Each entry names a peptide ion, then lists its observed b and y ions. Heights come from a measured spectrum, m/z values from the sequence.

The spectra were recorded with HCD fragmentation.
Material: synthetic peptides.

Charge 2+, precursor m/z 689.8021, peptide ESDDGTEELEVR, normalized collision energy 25
175.119   33 [y1] / 217.082   18 [b2] / 274.187   52 [y2] / 332.109   7 [b3] / 387.703   1 [y6²⁺] /
403.230   71 [y3] / 438.227   2 [y7²⁺] / 447.136   10 [b4] / 466.738   2 [y8²⁺] / 504.157   5 [b5] /
516.314   61 [y4] / 524.251   3 [y9²⁺] / 581.765   7 [y10²⁺] / 605.205   7 [b6] / 625.281   9 [y11²⁺] /
645.357   77 [y5] / 734.247   5 [b7] / 774.399   100 [y6] / 863.290   5 [b8] / 875.447   43 [y7] /
932.468   71 [y8] / 976.374   4 [b9] / 1047.495   32 [y9] / 1105.417   3 [b10] / 1162.522   35 [y10] /
1204.485   1 [b11] / 1249.554   4 [y11]

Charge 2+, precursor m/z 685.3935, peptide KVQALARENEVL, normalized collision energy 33
132.102   9 [y1] / 228.171   23 [b2] / 231.170   13 [y2] / 356.229   14 [b3] / 384.248   1 [b7²⁺] /
427.266   8 [b4] / 448.769   2 [b8²⁺] / 505.791   11 [b9²⁺] / 540.350   8 [b5] / 570.312   100 [b10²⁺] /
571.812   1 [y10²⁺] / 619.846   52 [b11²⁺] / 759.400   9 [y6] / 767.489   2 [b7] / 830.437   28 [y7] /
943.521   29 [y8] / 1010.574   4 [b9] / 1014.558   47 [y9] / 1139.617   14 [b10] / 1142.616   77 [y10] /
1238.685   2 [b11] / 1241.685   31 [y11]

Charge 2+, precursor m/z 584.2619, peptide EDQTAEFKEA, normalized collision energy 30
219.098   16 [y2] / 245.077   23 [b2] / 347.193   100 [y3] / 347.674   2 [y6²⁺] / 373.135   34 [b3] /
462.227   6 [y8²⁺] / 474.183   17 [b4] / 494.261   100 [y4] / 545.220   9 [b5] / 623.304   75 [y5] /
674.263   9 [b6] / 694.341   93 [y6] / 795.388   82 [y7] / 821.331   6 [b7] / 923.447   15 [y8] /
949.426   3 [b8] / 1038.474   6 [y9] / 1078.469   3 [b9]

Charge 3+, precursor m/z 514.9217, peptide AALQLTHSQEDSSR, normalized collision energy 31
143.081   33 [b2] / 175.119   8 [y1] / 256.166   12 [b3] / 262.151   3 [y2] / 349.183   19 [y3] /
384.224   5 [b4] / 464.210   19 [y4] / 473.205   41 [y8²⁺] / 523.729   49 [y9²⁺] / 580.271   100 [y10²⁺] /
593.253   14 [y5] / 641.307   3 [b12²⁺] / 644.300   84 [y11²⁺] / 700.842   86 [y12²⁺] / 721.311   13 [y6] /
736.360   20 [y13²⁺] / 808.343   32 [y7] / 945.402   14 [y8] / 1046.450   13 [y9] / 1159.534   4 [y10]

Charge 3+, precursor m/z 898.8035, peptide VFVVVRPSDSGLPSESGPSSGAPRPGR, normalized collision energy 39
175.119   39 [y1] / 232.140   3 [y2] / 247.144   19 [b2] / 291.677   10 [y5²⁺] / 329.193   58 [y3] /
346.213   11 [b3] / 355.706   5 [y7²⁺] / 399.222   7 [y8²⁺] / 485.294   23 [y4] / 491.265   18 [y10²⁺] /
519.776   21 [y11²⁺] / 563.292   35 [y12²⁺] / 582.347   8 [y5] / 627.813   4 [y13²⁺] / 671.329   6 [y14²⁺] /
700.450   100 [b6] / 719.855   53 [y15²⁺] / 776.397   6 [y16²⁺] / 797.438   4 [y8] / 848.424   49 [y18²⁺] /
981.522   11 [y10] / 997.980   16 [y21²⁺] / 999.562   69 [b9] / 1021.513   16 [b21²⁺] / 1038.544   10 [y11] /
1086.594   5 [b10] / 1125.576   13 [y12] / 1143.616   53 [b11] / 1183.609   5 [b24²⁺] / 1256.700   24 [b12] /
1438.703   9 [y15] / 1569.827   5 [b15]

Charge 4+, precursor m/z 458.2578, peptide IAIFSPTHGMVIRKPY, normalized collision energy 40
182.081   4 [y1] / 185.128   69 [b2] / 279.134   56 [y2] / 298.213   2 [b3] / 338.711   1 [y5²⁺] /
367.539   6 [y9³⁺] / 388.245   3 [y6²⁺] / 401.222   5 [y10³⁺] / 407.229   11 [y3] / 433.573   9 [y11³⁺] /
434.240   1 [b8²⁺] / 453.765   1 [y7²⁺] / 462.583   3 [y12³⁺] / 482.276   8 [y8²⁺] / 550.317   1 [b15³⁺] /
550.805   100 [y9²⁺] / 563.330   18 [y4] / 601.329   21 [y10²⁺] / 649.856   37 [y11²⁺] / 676.414   23 [y5] /
693.372   25 [y12²⁺] / 766.906   10 [y13²⁺] / 775.482   24 [y6] / 906.523   24 [y7] / 963.544   97 [y8] /
1100.603   25 [y9] / 1201.651   15 [y10] / 1298.704   7 [y11]

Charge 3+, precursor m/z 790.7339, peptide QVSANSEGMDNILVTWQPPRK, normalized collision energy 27
147.113   10 [y1] / 228.134   30 [b2] / 497.319   87 [y4] / 625.378   12 [y5] / 676.396   8 [y11²⁺] /
811.457   22 [y6] / 827.940   41 [y14²⁺] / 892.462   25 [y15²⁺] / 912.505   49 [y7] / 935.978   46 [y16²⁺] /
992.999   56 [y17²⁺] / 1011.573   42 [y8] / 1028.518   22 [y18²⁺] / 1072.034   100 [y19²⁺] / 1124.657   24 [y9]